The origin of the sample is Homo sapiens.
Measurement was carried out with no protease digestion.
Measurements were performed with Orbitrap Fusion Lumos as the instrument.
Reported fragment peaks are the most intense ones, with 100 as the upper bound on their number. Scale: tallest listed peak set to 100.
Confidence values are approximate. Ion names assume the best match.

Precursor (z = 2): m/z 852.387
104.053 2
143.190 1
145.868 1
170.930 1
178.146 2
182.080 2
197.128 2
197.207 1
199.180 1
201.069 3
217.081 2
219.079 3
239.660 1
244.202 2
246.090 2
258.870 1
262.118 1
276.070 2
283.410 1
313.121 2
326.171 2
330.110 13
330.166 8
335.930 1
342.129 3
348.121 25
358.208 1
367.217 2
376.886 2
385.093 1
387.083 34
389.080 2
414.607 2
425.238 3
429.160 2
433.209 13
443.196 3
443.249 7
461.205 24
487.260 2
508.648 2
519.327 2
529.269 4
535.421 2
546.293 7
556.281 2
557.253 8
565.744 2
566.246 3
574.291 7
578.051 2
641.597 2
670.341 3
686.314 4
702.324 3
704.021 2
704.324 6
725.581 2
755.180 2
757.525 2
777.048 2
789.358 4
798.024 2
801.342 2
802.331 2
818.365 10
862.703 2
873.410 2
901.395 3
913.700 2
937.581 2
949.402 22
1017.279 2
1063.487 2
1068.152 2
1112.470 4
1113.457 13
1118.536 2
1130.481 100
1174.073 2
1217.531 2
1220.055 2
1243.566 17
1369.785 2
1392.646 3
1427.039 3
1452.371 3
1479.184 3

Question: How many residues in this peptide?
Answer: Residue count: 14.

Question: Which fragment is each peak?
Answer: 182.080 = y1 +Y, 313.121 = y2 +M, 702.324 = y5 +KFN, 789.358 = y6 +S, 1130.481 = y9 +PDE, 565.744 = y9^2, 1243.566 = y10 +L, 219.079 = b2 +MS, 348.121 = b3 +E, 461.205 = b4 +I, 574.291 = b5 +L, 1112.470 = y9-H2O, 1113.457 = y9-NH3, 201.069 = b2-H2O, 330.110 = b3-H2O, 443.196 = b4-H2O, 556.281 = b5-H2O, 433.209 = a4, 546.293 = a5, 217.081 = SE internal, 246.090 = NM internal, 262.118 = FN internal, 326.171 = LPD internal, 330.166 = SEI internal, 342.129 = PDE internal, 429.160 = PDES internal, 443.249 = SEIL internal, 557.253 = PDESK internal, 704.324 = PDESKF internal, 104.053 = immonium M

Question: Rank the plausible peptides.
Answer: MSEILPDESKFNMY (prob. 99%)

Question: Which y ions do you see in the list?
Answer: y1, y2, y5, y6, y9 and y10.

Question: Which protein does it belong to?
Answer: Peroxisomal ATPase PEX1 (PEX1, O43933), residues 1113 to 1126.